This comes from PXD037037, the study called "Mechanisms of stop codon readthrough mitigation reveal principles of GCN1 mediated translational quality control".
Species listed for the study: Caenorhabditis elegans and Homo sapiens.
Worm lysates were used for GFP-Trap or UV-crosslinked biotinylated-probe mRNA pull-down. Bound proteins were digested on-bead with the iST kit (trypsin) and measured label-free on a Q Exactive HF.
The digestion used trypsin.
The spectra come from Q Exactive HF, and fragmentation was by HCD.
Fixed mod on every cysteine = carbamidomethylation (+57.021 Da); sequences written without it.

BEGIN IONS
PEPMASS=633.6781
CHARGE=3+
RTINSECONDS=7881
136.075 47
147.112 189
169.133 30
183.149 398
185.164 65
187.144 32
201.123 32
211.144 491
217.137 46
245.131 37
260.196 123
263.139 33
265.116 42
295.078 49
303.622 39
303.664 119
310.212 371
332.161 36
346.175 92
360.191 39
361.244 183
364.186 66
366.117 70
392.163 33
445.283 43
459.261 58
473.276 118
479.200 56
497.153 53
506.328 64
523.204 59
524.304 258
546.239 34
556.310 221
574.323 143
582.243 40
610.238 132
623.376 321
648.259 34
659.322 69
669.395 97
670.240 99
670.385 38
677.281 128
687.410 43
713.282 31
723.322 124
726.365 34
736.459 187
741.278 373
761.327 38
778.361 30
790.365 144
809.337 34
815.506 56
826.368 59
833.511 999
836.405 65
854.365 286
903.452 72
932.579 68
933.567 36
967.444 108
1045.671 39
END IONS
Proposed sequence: MLM(ox)MM(ox)ALLVPLVYTIK, probability 0.75 or MLMM(ox)M(ox)ALLVPLVYTIK, probability 0.10 or MLM(ox)M(ox)MALLVPLVYTIK, probability 0.10
The site of the modification is ambiguous.
Source protein: Cytochrome c1, heme protein, mitochondrial (CYC1, P08574)
Location: 292-307
Measured neutral mass: 1898.012 Da
Identified fragments, assuming the first: immonium Y = 136.075; y1 = 147.112; internal PL-CO = 183.149; internal PL = 211.144; a2 = 217.137; b2 = 245.131; y2 = 260.196; internal VY = 263.139; internal YT = 265.116; internal LVP = 310.212; internal M(ox)AL = 332.161; internal VYT-H2O = 346.175; y3 = 361.244; internal VYT = 364.186; b3 = 392.163; internal PLVY = 473.276; internal M(ox)MM(ox)A = 497.153; b4 = 523.204; y4 = 524.304; internal PLVYT = 574.323; y5 = 623.376; b5 = 670.240; b6-CH4SO = 677.281; internal PLVYTI = 687.410; a6 = 713.282; y6 = 736.459; b6 = 741.278; b7-CH4SO = 790.365; y7-H2O = 815.506; a7 = 826.368; y7 = 833.511; b7 = 854.365; b8-CH4SO = 903.452; y8 = 932.579; b8 = 967.444; y9 = 1045.671